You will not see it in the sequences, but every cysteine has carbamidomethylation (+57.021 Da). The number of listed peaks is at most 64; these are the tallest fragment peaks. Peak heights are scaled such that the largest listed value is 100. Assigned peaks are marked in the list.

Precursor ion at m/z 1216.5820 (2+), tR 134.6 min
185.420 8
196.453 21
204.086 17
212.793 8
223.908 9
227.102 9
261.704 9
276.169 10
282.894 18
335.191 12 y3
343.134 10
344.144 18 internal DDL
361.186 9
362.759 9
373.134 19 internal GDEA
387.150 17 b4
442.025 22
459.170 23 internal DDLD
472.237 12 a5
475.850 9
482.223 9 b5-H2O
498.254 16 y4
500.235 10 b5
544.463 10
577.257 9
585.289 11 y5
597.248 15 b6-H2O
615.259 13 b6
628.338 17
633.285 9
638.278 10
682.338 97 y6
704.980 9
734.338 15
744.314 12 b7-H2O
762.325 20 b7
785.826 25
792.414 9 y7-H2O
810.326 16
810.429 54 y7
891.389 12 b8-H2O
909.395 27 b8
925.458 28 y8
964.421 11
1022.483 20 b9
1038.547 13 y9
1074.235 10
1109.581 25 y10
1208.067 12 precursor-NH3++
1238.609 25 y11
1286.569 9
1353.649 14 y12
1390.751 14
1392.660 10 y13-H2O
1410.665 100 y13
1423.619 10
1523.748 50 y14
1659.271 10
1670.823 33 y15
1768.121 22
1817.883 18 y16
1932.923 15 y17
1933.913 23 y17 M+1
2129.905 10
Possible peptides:
#1 GVDDLDFFIGDEAIDKPSYSTK	99%
Elemental formula: C109H162N24O39
Calculated monoisotopic mass: 2431.1431 Da
Mass error: +2.6 ppm
Share of listed intensity explained: 67%
Bond coverage: 16 of 21
Species: Sparus aurata
Observed mass: 2431.149 Da

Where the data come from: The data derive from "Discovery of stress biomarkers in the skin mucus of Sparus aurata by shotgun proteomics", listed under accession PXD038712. Material from Sparus aurata was analysed. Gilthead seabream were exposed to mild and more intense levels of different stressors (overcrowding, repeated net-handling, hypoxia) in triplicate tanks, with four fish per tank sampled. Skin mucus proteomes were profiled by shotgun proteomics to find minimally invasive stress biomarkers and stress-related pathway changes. Recorded for this sample: material: skin mucus; treatment: repeated net-handling. Peptides were produced with trypsin as the protease. The measurements were made on Q Exactive.